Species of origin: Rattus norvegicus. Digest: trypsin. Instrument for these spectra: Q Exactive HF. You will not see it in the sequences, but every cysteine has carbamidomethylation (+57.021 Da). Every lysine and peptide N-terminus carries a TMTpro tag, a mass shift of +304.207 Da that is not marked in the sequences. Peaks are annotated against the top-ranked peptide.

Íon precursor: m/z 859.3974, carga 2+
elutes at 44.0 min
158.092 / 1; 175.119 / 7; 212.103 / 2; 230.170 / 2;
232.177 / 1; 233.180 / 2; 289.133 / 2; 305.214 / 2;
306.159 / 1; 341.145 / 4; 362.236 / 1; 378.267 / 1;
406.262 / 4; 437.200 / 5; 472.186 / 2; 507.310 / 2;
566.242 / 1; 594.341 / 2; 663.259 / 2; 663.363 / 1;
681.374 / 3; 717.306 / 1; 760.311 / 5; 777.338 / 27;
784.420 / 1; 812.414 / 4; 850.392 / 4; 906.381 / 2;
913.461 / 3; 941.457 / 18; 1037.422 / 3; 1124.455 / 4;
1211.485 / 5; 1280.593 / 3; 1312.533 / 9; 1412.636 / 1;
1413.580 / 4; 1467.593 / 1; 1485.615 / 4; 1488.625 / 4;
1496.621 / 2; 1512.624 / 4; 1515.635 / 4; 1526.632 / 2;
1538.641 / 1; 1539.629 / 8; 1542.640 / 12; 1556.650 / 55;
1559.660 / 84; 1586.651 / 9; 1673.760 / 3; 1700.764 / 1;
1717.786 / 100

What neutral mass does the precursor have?
Multiplying (m/z − 1.00728) by 2 gives a neutral mass of 1716.780 Da.

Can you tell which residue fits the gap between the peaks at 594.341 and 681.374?
The gap is 87.033, which matches serine (S), residue mass 87.032.

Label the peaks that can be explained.
m/z 175.119: y_1
m/z 306.159: y_2
m/z 437.200: y_3
m/z 566.242: y_4
m/z 777.338: y_6
m/z 906.381: y_7
m/z 1037.422: y_8
m/z 1124.455: y_9
m/z 1211.485: y_10
m/z 1312.533: y_11
m/z 406.262: b_1
m/z 507.310: b_2
m/z 594.341: b_3
m/z 681.374: b_4
m/z 812.414: b_5
m/z 941.457: b_6
m/z 1412.636: b_10
m/z 158.092: y_1-NH3
m/z 289.133: y_2-NH3
m/z 663.259: y_5-NH3
m/z 760.311: y_6-NH3
m/z 663.363: b_4-H2O
m/z 378.267: a_1
m/z 784.420: a_5
m/z 913.461: a_6
m/z 850.392: prec-H2O 2+
m/z 1717.786: prec
m/z 341.145: EPN internal
m/z 472.186: MEPN internal
m/z 305.214: tag ion

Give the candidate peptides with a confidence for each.
#1 TTSSMEPNEMMR (confidence 0.99)

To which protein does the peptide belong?
Serine/threonine-protein kinase MARK2 (Mark2, O08679), residues 635 to 646.

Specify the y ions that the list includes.
y1, y2, y3, y4, y6, y7, y8, y9, y10 and y11.